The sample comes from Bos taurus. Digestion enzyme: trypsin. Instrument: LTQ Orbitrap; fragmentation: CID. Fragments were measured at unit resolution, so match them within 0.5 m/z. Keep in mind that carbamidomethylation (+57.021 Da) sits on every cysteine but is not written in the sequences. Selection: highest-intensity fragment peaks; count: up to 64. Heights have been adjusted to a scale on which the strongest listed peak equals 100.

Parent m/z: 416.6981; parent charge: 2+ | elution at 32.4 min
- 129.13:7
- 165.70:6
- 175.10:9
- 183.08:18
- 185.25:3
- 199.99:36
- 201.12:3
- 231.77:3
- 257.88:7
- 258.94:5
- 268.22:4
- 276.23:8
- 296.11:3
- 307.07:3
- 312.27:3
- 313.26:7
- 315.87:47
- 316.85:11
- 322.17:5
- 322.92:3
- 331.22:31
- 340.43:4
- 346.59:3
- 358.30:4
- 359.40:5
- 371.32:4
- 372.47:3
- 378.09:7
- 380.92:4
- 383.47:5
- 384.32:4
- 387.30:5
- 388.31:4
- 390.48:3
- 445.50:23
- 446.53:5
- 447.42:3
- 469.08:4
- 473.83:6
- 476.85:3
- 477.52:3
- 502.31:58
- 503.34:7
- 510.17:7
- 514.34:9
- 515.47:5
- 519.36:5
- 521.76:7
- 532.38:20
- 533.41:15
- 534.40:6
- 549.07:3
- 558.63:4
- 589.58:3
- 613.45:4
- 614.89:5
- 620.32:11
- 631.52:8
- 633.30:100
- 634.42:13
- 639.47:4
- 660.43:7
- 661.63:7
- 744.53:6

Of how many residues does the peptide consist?
Length: 9 residues.

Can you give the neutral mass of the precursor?
831.382 Da = 2 × (m/z − 1.00728).

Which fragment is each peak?
y1 +R 175.10; y5 445.50; y6 +G 502.31; b3 or y3 331.22; y5 isotope 446.53; y6 isotope 503.34

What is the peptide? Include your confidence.
1. SQDGGGVGR	0.85
2. SDQGGGVGR	0.10
The order of two neighbouring residues is in doubt.

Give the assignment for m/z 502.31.
m/z 502.31: y6, the last 6 residues (GGGVGR), charge 1+.

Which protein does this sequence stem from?
Agouti-signaling protein (ASIP, A0AAF6ZHI0), residues 14 to 22.